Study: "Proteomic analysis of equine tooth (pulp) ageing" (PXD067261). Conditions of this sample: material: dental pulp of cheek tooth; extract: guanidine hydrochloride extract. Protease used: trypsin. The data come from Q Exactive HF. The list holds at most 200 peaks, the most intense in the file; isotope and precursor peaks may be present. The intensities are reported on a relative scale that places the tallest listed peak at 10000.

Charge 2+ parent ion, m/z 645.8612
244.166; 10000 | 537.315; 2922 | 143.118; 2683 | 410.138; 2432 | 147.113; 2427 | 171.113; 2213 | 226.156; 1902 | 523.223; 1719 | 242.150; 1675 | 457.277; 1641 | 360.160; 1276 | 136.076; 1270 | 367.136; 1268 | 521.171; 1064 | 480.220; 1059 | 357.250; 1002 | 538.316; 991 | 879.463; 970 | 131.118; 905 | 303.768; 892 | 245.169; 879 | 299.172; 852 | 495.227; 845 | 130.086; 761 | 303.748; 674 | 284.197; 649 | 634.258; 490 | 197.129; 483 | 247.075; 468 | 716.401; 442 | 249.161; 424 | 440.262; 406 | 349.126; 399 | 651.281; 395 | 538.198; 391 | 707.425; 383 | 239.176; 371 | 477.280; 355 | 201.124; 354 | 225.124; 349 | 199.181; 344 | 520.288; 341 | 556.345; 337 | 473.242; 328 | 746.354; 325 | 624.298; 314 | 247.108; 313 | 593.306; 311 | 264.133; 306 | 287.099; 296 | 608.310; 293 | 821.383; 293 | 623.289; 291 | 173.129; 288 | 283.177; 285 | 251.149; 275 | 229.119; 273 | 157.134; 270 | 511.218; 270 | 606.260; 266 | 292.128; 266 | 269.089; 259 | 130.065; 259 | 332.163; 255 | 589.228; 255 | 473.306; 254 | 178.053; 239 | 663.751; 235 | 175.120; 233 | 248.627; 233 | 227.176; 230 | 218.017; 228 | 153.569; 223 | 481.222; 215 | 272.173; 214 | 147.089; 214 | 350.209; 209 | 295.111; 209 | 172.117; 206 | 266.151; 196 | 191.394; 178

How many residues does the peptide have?
Length: 11 residues.

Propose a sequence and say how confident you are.
LGLQYMDLIPK (firm, 99%)

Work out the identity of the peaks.
130.086 (y1-NH3), 136.076 (immonium Y), 143.118 (a2), 147.113 (y1), 171.113 (b2), 172.117 (b2 M+1), 226.156 (y2-H2O), 244.166 (y2), 245.169 (y2 M+1), 284.197 (b3), 299.172 (internal GLQ), 357.250 (y3), 360.160 (internal MDL), 410.138 (internal YMD), 473.242 (internal MDLI), 523.223 (internal YMDL), 538.198 (internal QYMD), 716.401 (y6), 821.383 (b7), 879.463 (y7)
Probably mixed in: DNHLLGTFDLTGIPPAPR (3+), giving 175.120 (y1), 272.173 (y2), 367.136 (b3), 440.262 (y4), 480.220 (b4), 537.315 (y5), 593.306 (b5), 707.425 (y7)